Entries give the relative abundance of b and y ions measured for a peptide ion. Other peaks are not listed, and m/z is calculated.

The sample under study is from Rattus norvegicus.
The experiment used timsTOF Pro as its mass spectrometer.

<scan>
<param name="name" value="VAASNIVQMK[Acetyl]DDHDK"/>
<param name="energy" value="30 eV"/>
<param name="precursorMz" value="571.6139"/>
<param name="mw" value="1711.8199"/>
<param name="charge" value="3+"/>
<data>
<Peak mz="399.199" intensity="33" label="y3"/>
<Peak mz="443.225" intensity="16" label="b5"/>
<Peak mz="465.703" intensity="52" label="y7++"/>
<Peak mz="514.226" intensity="25" label="y4"/>
<Peak mz="529.732" intensity="53" label="y8++"/>
<Peak mz="556.309" intensity="38" label="b6"/>
<Peak mz="579.266" intensity="46" label="y9++"/>
<Peak mz="629.253" intensity="36" label="y5"/>
<Peak mz="635.808" intensity="39" label="y10++"/>
<Peak mz="655.377" intensity="22" label="b7"/>
<Peak mz="692.830" intensity="100" label="y11++"/>
<Peak mz="736.346" intensity="37" label="y12++"/>
<Peak mz="771.865" intensity="92" label="y13++"/>
<Peak mz="783.436" intensity="22" label="b8"/>
<Peak mz="799.358" intensity="36" label="y6"/>
<Peak mz="807.383" intensity="41" label="y14++"/>
<Peak mz="914.476" intensity="29" label="b9"/>
<Peak mz="930.399" intensity="25" label="y7"/>
<Peak mz="1058.457" intensity="20" label="y8"/>
<Peak mz="1157.526" intensity="37" label="y9"/>
<Peak mz="1270.610" intensity="25" label="y10"/>
</data>
</scan>

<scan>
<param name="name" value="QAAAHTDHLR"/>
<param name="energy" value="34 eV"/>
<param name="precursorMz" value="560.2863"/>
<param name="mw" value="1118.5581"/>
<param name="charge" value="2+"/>
<data>
<Peak mz="200.103" intensity="5" label="b2"/>
<Peak mz="271.140" intensity="8" label="b3"/>
<Peak mz="288.203" intensity="6" label="y2"/>
<Peak mz="342.177" intensity="9" label="b4"/>
<Peak mz="425.262" intensity="33" label="y3"/>
<Peak mz="479.236" intensity="11" label="b5"/>
<Peak mz="540.289" intensity="19" label="y4"/>
<Peak mz="580.284" intensity="6" label="b6"/>
<Peak mz="641.337" intensity="100" label="y5"/>
<Peak mz="695.311" intensity="10" label="b7"/>
<Peak mz="778.395" intensity="53" label="y6"/>
<Peak mz="832.370" intensity="6" label="b8"/>
<Peak mz="849.433" intensity="30" label="y7"/>
<Peak mz="920.470" intensity="41" label="y8"/>
<Peak mz="945.454" intensity="1" label="b9"/>
<Peak mz="991.507" intensity="5" label="y9"/>
</data>
</scan>

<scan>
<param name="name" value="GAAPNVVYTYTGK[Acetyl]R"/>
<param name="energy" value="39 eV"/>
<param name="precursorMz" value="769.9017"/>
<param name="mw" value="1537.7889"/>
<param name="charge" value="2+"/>
<data>
<Peak mz="345.224" intensity="73" label="y2"/>
<Peak mz="402.246" intensity="35" label="y3"/>
<Peak mz="411.199" intensity="36" label="b5"/>
<Peak mz="503.294" intensity="28" label="y4"/>
<Peak mz="510.267" intensity="58" label="b6"/>
<Peak mz="609.336" intensity="29" label="b7"/>
<Peak mz="666.357" intensity="26" label="y5"/>
<Peak mz="767.405" intensity="54" label="y6"/>
<Peak mz="772.399" intensity="58" label="b8"/>
<Peak mz="930.468" intensity="100" label="y7"/>
<Peak mz="1029.536" intensity="45" label="y8"/>
<Peak mz="1128.605" intensity="25" label="y9"/>
<Peak mz="1242.648" intensity="9" label="y10"/>
</data>
</scan>

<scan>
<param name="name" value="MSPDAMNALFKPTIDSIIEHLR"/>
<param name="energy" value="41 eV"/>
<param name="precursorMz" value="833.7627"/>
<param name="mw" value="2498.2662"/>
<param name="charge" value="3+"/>
<data>
<Peak mz="288.203" intensity="78" label="y2"/>
<Peak mz="502.197" intensity="55" label="b5"/>
<Peak mz="554.305" intensity="53" label="y4"/>
<Peak mz="633.237" intensity="76" label="b6"/>
<Peak mz="647.362" intensity="47" label="y11++"/>
<Peak mz="667.389" intensity="100" label="y5"/>
<Peak mz="702.836" intensity="63" label="b13++"/>
<Peak mz="711.409" intensity="33" label="y12++"/>
<Peak mz="860.408" intensity="29" label="b16++"/>
<Peak mz="867.505" intensity="40" label="y7"/>
<Peak mz="877.004" intensity="57" label="y15++"/>
<Peak mz="931.401" intensity="67" label="b9"/>
<Peak mz="934.025" intensity="50" label="y16++"/>
<Peak mz="982.532" intensity="27" label="y8"/>
<Peak mz="999.546" intensity="18" label="y17++"/>
<Peak mz="1035.064" intensity="74" label="y18++"/>
<Peak mz="1092.578" intensity="48" label="y19++"/>
<Peak mz="1095.616" intensity="9" label="y9"/>
<Peak mz="1141.104" intensity="50" label="y20++"/>
<Peak mz="1184.620" intensity="26" label="y21++"/>
<Peak mz="1196.663" intensity="19" label="y10"/>
<Peak mz="1293.716" intensity="9" label="y11"/>
</data>
</scan>

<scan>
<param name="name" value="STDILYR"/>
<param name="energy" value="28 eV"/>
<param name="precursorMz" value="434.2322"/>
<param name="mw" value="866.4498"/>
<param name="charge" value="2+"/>
<data>
<Peak mz="304.114" intensity="21" label="b3"/>
<Peak mz="338.182" intensity="6" label="y2"/>
<Peak mz="417.198" intensity="3" label="b4"/>
<Peak mz="451.266" intensity="46" label="y3"/>
<Peak mz="564.350" intensity="35" label="y4"/>
<Peak mz="679.377" intensity="100" label="y5"/>
<Peak mz="780.425" intensity="16" label="y6"/>
</data>
</scan>

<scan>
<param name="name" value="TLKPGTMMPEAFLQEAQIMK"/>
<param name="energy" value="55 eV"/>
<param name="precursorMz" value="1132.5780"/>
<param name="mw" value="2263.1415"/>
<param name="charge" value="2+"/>
<data>
<Peak mz="519.296" intensity="36" label="y4"/>
<Peak mz="719.376" intensity="44" label="y6"/>
<Peak mz="729.396" intensity="100" label="b7"/>
<Peak mz="860.437" intensity="91" label="b8"/>
<Peak mz="957.490" intensity="76" label="b9"/>
<Peak mz="960.518" intensity="85" label="y8"/>
<Peak mz="1404.719" intensity="33" label="y12"/>
</data>
</scan>

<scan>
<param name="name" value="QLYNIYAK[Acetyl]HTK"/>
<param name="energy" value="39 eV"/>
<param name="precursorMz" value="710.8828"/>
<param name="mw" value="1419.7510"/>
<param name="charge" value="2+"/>
<data>
<Peak mz="242.150" intensity="28" label="b2"/>
<Peak mz="248.160" intensity="50" label="y2"/>
<Peak mz="385.219" intensity="38" label="y3"/>
<Peak mz="405.213" intensity="6" label="b3"/>
<Peak mz="519.256" intensity="28" label="b4"/>
<Peak mz="555.325" intensity="41" label="y4"/>
<Peak mz="626.362" intensity="45" label="y5"/>
<Peak mz="632.340" intensity="21" label="b5"/>
<Peak mz="789.425" intensity="100" label="y6"/>
<Peak mz="795.404" intensity="3" label="b6"/>
<Peak mz="866.441" intensity="15" label="b7"/>
<Peak mz="902.509" intensity="63" label="y7"/>
<Peak mz="1016.552" intensity="36" label="y8"/>
<Peak mz="1179.616" intensity="25" label="y9"/>
<Peak mz="1274.653" intensity="7" label="b10"/>
<Peak mz="1292.700" intensity="9" label="y10"/>
</data>
</scan>

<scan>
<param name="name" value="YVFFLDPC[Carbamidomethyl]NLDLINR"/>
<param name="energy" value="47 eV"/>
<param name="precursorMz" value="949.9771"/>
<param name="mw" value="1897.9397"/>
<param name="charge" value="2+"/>
<data>
<Peak mz="263.139" intensity="89" label="b2"/>
<Peak mz="289.162" intensity="37" label="y2"/>
<Peak mz="515.330" intensity="77" label="y4"/>
<Peak mz="557.276" intensity="51" label="b4"/>
<Peak mz="630.357" intensity="66" label="y5"/>
<Peak mz="670.360" intensity="66" label="b5"/>
<Peak mz="743.441" intensity="73" label="y6"/>
<Peak mz="785.387" intensity="43" label="b6"/>
<Peak mz="857.484" intensity="52" label="y7"/>
<Peak mz="1017.515" intensity="10" label="y8"/>
<Peak mz="1114.567" intensity="100" label="y9"/>
<Peak mz="1156.513" intensity="53" label="b9"/>
<Peak mz="1229.594" intensity="55" label="y10"/>
<Peak mz="1269.597" intensity="11" label="b10"/>
</data>
</scan>

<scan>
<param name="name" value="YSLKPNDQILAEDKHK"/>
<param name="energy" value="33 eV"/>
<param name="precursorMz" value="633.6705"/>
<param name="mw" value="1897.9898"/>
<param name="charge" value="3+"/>
<data>
<Peak mz="251.103" intensity="21" label="b2"/>
<Peak mz="284.172" intensity="29" label="y2"/>
<Peak mz="364.187" intensity="51" label="b3"/>
<Peak mz="364.190" intensity="41" label="y6++"/>
<Peak mz="409.706" intensity="83" label="b7++"/>
<Peak mz="412.267" intensity="14" label="y3"/>
<Peak mz="420.732" intensity="91" label="y7++"/>
<Peak mz="473.735" intensity="62" label="b8++"/>
<Peak mz="477.274" intensity="45" label="y8++"/>
<Peak mz="492.282" intensity="26" label="b4"/>
<Peak mz="527.294" intensity="43" label="y4"/>
<Peak mz="530.277" intensity="49" label="b9++"/>
<Peak mz="541.304" intensity="47" label="y9++"/>
<Peak mz="586.819" intensity="31" label="b10++"/>
<Peak mz="656.336" intensity="71" label="y5"/>
<Peak mz="703.377" intensity="63" label="b6"/>
<Peak mz="704.365" intensity="100" label="y12++"/>
<Peak mz="727.373" intensity="85" label="y6"/>
<Peak mz="768.412" intensity="45" label="y13++"/>
<Peak mz="818.404" intensity="52" label="b7"/>
<Peak mz="824.954" intensity="56" label="y14++"/>
<Peak mz="840.457" intensity="60" label="y7"/>
<Peak mz="946.463" intensity="90" label="b8"/>
<Peak mz="953.541" intensity="28" label="y8"/>
<Peak mz="1059.547" intensity="27" label="b9"/>
<Peak mz="1081.600" intensity="23" label="y9"/>
<Peak mz="1243.668" intensity="20" label="b11"/>
</data>
</scan>

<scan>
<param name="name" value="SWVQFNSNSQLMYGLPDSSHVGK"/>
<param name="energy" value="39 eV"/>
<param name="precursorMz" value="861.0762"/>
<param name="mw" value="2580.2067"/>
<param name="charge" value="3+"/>
<data>
<Peak mz="470.248" intensity="100" label="y9++"/>
<Peak mz="501.246" intensity="8" label="b4"/>
<Peak mz="580.291" intensity="48" label="y11++"/>
<Peak mz="648.314" intensity="60" label="b5"/>
<Peak mz="826.405" intensity="73" label="y8"/>
<Peak mz="866.920" intensity="65" label="y16++"/>
<Peak mz="910.436" intensity="58" label="y17++"/>
<Peak mz="939.489" intensity="68" label="y9"/>
<Peak mz="996.511" intensity="51" label="y10"/>
<Peak mz="1050.464" intensity="36" label="b9"/>
<Peak mz="1154.555" intensity="9" label="y21++"/>
<Peak mz="1159.574" intensity="22" label="y11"/>
<Peak mz="1178.522" intensity="30" label="b10"/>
<Peak mz="1218.058" intensity="92" label="b22++"/>
</data>
</scan>

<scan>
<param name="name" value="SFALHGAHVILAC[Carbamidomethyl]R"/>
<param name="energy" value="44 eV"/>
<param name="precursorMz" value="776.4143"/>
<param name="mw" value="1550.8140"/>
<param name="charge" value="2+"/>
<data>
<Peak mz="406.187" intensity="44" label="y3"/>
<Peak mz="556.288" intensity="88" label="b5"/>
<Peak mz="613.309" intensity="84" label="b6"/>
<Peak mz="632.355" intensity="100" label="y5"/>
<Peak mz="684.346" intensity="80" label="b7"/>
<Peak mz="731.423" intensity="82" label="y6"/>
<Peak mz="868.482" intensity="68" label="y7"/>
<Peak mz="996.541" intensity="64" label="y9"/>
<Peak mz="1133.600" intensity="88" label="y10"/>
</data>
</scan>

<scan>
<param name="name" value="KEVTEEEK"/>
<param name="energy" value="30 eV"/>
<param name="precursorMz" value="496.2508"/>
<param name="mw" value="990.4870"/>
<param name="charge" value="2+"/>
<data>
<Peak mz="258.145" intensity="60" label="b2"/>
<Peak mz="357.213" intensity="100" label="b3"/>
<Peak mz="534.241" intensity="78" label="y4"/>
<Peak mz="587.304" intensity="27" label="b5"/>
<Peak mz="635.288" intensity="92" label="y5"/>
<Peak mz="716.346" intensity="60" label="b6"/>
<Peak mz="734.357" intensity="89" label="y6"/>
<Peak mz="845.389" intensity="68" label="b7"/>
<Peak mz="863.399" intensity="57" label="y7"/>
</data>
</scan>